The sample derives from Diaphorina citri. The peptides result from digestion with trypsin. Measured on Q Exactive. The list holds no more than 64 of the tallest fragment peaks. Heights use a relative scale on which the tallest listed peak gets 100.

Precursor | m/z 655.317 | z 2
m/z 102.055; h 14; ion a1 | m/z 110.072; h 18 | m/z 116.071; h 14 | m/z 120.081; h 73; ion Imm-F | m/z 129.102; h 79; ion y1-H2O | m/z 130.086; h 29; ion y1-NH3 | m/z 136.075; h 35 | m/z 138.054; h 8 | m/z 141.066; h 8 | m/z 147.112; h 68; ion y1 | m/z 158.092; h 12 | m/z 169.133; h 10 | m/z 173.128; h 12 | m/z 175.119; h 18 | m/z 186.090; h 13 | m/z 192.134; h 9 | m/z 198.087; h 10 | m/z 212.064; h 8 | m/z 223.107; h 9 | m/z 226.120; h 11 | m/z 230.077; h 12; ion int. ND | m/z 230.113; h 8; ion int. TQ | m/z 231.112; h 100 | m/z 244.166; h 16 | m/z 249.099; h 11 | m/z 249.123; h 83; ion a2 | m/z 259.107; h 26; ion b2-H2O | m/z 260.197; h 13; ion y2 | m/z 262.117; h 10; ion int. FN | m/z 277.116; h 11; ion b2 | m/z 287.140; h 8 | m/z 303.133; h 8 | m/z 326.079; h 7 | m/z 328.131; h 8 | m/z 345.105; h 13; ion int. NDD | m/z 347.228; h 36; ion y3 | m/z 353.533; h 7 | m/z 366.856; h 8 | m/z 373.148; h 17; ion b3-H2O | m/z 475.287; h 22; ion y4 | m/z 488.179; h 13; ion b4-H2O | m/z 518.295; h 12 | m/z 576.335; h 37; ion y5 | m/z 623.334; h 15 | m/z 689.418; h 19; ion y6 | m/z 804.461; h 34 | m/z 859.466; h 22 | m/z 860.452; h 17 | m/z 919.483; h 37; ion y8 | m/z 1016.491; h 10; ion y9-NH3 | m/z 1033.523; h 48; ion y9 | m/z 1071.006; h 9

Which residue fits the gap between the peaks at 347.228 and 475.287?
Between the peaks lies a gap of 128.059, matching glutamine (Q), for which the residue mass is 128.059.

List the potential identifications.
EFNDDLTQSIK, 0.99

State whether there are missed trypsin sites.
None were missed.

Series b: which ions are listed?
b2.

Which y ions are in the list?
y1, y2, y3, y4, y5, y6, y8 and y9.